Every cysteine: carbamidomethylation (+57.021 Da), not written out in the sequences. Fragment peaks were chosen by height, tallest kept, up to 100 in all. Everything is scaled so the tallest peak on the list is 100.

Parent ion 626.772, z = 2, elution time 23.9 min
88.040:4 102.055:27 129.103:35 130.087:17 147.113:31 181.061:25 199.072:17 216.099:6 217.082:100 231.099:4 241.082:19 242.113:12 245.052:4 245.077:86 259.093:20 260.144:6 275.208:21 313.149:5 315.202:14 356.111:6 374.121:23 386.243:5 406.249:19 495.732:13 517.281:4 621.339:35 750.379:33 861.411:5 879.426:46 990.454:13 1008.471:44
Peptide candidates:
- DEEEESQMKK 99%
Modifications: none | Molecular formula: C49H81N13O23S | Calculated mass: 1251.5289 Da | Share of listed intensity explained: 88% | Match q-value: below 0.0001 | Protein: Drebrin (Dbn1, Q9QXS6) | Location: 262-271 | Order not fixed by the main ion series: D1-E2, S6-Q7
Peak annotations: 88.040 [a1], 102.055 [imm E], 129.103 [y1-H2O], 130.087 [y1-NH3], 147.113 [y1], 216.099 [internal SQ], 217.082 [a2], 231.099 [internal EE-CO], 241.082 [internal EE-H2O], 245.077 [b2], 259.093 [internal EE], 260.144 [internal MK], 275.208 [y2], 356.111 [b3-H2O], 374.121 [b3], 406.249 [y3], 495.732 [y8-H2O++], 517.281 [y4-NH3], 621.339 [y5], 750.379 [y6], 861.411 [y7-H2O], 879.426 [y7], 990.454 [y8-H2O], 1008.471 [y8]

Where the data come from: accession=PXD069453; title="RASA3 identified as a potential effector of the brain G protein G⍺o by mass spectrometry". Sample organism: Mus musculus. Sample conditions: material: whole brain lysate immunoprecipitate; treatment: control IgG IP; extract: gel plug in-gel tryptic digest. Digestion enzyme: trypsin. Instrument for these spectra: Q Exactive Plus.